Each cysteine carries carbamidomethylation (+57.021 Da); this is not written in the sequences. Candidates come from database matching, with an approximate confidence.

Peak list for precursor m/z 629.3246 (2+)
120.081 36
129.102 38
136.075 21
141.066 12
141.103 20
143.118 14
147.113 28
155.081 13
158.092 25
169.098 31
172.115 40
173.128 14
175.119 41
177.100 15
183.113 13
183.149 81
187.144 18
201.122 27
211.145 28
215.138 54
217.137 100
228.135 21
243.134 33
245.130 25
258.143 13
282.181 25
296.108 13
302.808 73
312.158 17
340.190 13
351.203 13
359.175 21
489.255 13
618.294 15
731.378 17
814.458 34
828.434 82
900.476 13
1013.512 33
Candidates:
- MLNAPLEQWR (firm)
PTMs: none | Formula: C56H88N16O15S | Calculated mass: 1256.6336 Da | Error: +0.9 ppm | Explained intensity: 35% | Bond coverage: 7 of 9 | Organism: Proteus mirabilis | Observed mass: 1256.635 Da | Residues whose order the peaks leave open: M1-L2, Q8-W9
Interpreted peaks:
120.081 36 n/a
129.102 38 n/a
136.075 21 n/a
141.066 12 n/a
141.103 20 n/a
143.118 14 n/a
147.113 28 n/a
155.081 13 n/a
158.092 25 y1-NH3
169.098 31 n/a
172.115 40 n/a
173.128 14 n/a
175.119 41 y1
177.100 15 n/a
183.113 13 n/a
183.149 81 n/a
187.144 18 n/a
201.122 27 n/a
211.145 28 n/a
215.138 54 n/a
217.137 100 a2
228.135 21 n/a
243.134 33 n/a
245.130 25 b2
258.143 13 n/a
282.181 25 APL internal
296.108 13 n/a
302.808 73 n/a
312.158 17 n/a
340.190 13 n/a
351.203 13 n/a
359.175 21 b3
489.255 13 y3
618.294 15 y4
731.378 17 y5
814.458 34 n/a
828.434 82 y6
900.476 13 n/a
1013.512 33 y8

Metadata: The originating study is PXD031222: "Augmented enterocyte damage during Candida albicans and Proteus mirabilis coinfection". The study covers Candida albicans and Proteus mirabilis HI4320. Conditions of this sample: strain: HI4320; medium: KBM cell culture medium; treatment: none (unconditioned medium); time: 5 h. The protease used was trypsin. The instrument used was Q Exactive HF.